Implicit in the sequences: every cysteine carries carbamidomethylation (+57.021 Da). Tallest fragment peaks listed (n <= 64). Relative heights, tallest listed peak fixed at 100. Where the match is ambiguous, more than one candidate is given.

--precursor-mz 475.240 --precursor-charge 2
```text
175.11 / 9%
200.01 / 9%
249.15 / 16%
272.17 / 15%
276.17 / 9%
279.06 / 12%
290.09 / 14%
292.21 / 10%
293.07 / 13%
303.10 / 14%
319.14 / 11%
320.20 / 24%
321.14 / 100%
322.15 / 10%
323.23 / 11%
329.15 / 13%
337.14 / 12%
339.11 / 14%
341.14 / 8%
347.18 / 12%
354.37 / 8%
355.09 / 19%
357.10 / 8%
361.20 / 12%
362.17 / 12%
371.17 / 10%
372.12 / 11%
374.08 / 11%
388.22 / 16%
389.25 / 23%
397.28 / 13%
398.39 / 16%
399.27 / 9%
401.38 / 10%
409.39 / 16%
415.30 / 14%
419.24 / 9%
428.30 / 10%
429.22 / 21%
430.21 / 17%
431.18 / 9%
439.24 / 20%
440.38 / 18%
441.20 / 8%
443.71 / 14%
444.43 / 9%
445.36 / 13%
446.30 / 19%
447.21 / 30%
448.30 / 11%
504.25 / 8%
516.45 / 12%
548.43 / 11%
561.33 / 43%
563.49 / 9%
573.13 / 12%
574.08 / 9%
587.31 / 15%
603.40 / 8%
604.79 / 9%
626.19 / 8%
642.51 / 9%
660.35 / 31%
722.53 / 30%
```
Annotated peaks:
  175.11 y1
  272.17 b2-H2O
  276.17 y2
  290.09 b2
  347.18 y3
  361.20 a3
  371.17 b3-H2O
  372.12 b3-NH3
  389.25 b3
  428.30 y4-H2O
  429.22 y4-NH3
  446.30 y4
  504.25 b4
  561.33 y5
  660.35 y6
Peptide candidates:
- (fo)-NFVDVATR - very likely, 85%
Elemental formula: C41H64N12O14
Theoretical neutral mass: 948.4665 Da
Share of listed intensity explained: 26%
Cleavages seen: 6 of 7
Precursor neutral mass: 948.465 Da

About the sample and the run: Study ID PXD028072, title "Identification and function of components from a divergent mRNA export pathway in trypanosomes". Organism: Trypanosoma cruzi Dm28c. Recorded for this sample: strain: Dm28c; treatment: pull-down bait TceIF4AIII. The proteins underwent trypsin digestion. Data were collected on LTQ Orbitrap XL ETD. Low-resolution MS/MS; allow 0.5 m/z on fragment masses.